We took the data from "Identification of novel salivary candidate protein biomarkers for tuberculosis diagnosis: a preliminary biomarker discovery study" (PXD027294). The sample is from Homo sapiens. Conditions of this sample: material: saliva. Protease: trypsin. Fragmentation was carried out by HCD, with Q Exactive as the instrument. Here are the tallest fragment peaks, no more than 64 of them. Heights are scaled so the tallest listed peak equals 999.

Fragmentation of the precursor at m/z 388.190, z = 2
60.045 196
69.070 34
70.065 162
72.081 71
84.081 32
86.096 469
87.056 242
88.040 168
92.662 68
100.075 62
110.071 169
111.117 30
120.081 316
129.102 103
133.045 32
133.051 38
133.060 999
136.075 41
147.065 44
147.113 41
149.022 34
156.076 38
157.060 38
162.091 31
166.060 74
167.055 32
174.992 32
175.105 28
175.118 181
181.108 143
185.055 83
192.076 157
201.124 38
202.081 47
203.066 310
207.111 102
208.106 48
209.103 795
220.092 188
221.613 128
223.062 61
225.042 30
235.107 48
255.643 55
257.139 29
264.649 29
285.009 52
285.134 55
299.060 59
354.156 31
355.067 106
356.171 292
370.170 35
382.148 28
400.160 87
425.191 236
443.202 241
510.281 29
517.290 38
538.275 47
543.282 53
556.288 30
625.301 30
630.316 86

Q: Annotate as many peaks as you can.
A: Imm-S 60.045 | Imm-L/I 86.096 | Imm-N 87.056 | Imm-H 110.071 | Imm-F 120.081 | y(1) 133.060 | a(2) 181.108 | SI internal 201.124 | y(2)-18 202.081 | y(2)-17 203.066 | FS-28 internal 207.111 | b(2) 209.103 | y(2) 220.092 | FS internal 235.107 | HF-28 internal 257.139 | HF internal 285.134 | b(3) 356.171 | b(4)-18 425.191 | b(4) 443.202 | b(5)-18 538.275 | b(5) 556.288

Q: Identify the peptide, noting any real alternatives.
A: AHFSISN
Conf.: 95%